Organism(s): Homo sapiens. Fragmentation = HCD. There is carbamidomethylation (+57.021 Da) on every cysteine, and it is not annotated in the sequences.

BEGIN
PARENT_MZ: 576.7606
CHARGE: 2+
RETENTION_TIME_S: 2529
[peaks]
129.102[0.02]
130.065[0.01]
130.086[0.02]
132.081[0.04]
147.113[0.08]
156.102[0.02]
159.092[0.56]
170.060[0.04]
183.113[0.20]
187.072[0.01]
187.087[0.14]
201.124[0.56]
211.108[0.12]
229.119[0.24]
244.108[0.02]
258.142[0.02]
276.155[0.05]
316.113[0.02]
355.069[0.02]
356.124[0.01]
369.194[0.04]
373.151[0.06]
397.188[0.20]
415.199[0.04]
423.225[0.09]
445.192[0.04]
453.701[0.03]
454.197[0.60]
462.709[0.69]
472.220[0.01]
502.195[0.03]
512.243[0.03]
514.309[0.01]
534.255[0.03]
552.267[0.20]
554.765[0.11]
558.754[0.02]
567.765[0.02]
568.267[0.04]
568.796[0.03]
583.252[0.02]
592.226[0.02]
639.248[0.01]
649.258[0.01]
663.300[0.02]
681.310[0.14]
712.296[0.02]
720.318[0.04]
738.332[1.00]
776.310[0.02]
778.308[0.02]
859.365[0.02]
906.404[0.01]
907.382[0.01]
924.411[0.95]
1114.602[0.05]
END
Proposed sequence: EVWGEEFEK - probable
Mods: none
Chemical formula: C53H73N11O18
Theoretical neutral mass: 1151.5135 Da
Mass error: -5.9 ppm
Bond coverage: 8 of 8
Protein: Ribonucleoside-diphosphate reductase large subunit (RRM1, P23921)
Observed mass: 1151.507 Da
Residues whose order the peaks leave open: none
Ions assigned: 147.11 y1, 276.16 y2, 423.23 y3, 552.27 y4, 681.31 y5, 738.33 y6, 924.41 y7, 462.71 y7 2+, 512.24 y8 2+, 229.12 b2, 415.20 b3, 472.22 b4, 129.10 y1-H2O, 130.09 y1-NH3, 258.14 y2-H2O, 534.26 y4-H2O, 663.30 y5-H2O, 720.32 y6-H2O, 906.40 y7-H2O, 907.38 y7-NH3, 453.70 y7-H2O 2+, 454.20 y7-NH3 2+, 211.11 b2-H2O, 397.19 b3-H2O, 583.25 b5-H2O, 712.30 b6-H2O, 859.37 b7-H2O, 201.12 a2, 567.77 prec-H2O 2+, 187.07 internal-GE, 244.11 internal-WG, 316.11 internal-GEE, 373.15 internal-WGE, 502.20 internal-WGEE, 159.09 immonium W